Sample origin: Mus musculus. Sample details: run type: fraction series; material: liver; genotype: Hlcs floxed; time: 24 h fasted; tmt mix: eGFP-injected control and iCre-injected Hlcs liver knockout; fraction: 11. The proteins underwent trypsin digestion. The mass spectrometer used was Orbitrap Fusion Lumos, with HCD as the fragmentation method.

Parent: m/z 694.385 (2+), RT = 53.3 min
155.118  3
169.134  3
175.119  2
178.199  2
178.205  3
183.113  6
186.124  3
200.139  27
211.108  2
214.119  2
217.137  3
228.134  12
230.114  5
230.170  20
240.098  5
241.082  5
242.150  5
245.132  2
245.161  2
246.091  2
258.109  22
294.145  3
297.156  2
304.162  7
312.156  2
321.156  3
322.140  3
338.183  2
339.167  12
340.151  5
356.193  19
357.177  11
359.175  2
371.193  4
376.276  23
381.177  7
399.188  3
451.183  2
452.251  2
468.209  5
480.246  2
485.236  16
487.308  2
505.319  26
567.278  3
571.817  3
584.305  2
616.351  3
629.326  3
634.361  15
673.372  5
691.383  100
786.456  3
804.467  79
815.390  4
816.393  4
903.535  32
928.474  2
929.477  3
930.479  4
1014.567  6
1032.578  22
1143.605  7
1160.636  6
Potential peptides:
* NLQEVLGEEK(+229.16) (confidence 99%)
Mods: a TMT 6/10/11-plex tag on K10; Calculated mass: 1386.7557 Da; Backbone bonds with an ion: 8 of 9; From protein: Tyrosine--tRNA ligase, cytoplasmic (Yars1, Q91WQ3)
Assignments: 376.276 [y1]; 505.319 [y2]; 634.361 [y3]; 691.383 [y4]; 804.467 [y5]; 903.535 [y6]; 1032.578 [y7]; 1160.636 [y8]; 228.134 [b2]; 356.193 [b3]; 485.236 [b4]; 584.305 [b5]; 487.308 [y2-H2O]; 616.351 [y3-H2O]; 673.372 [y4-H2O]; 786.456 [y5-H2O]; 1014.567 [y7-H2O]; 1143.605 [y8-NH3]; 571.817 [y8-H2O^2]; 211.108 [b2-NH3]; 338.183 [b3-H2O]; 339.167 [b3-NH3]; 468.209 [b4-NH3]; 567.278 [b5-NH3]; 200.139 [a2]; 230.114 [internal-QE-CO]; 240.098 [internal-QE-H2O]; 242.150 [internal-LQ]; 258.109 [internal-QE]; 357.177 [internal-QEV]; 371.193 [internal-LQE]; 230.170 [tag ion]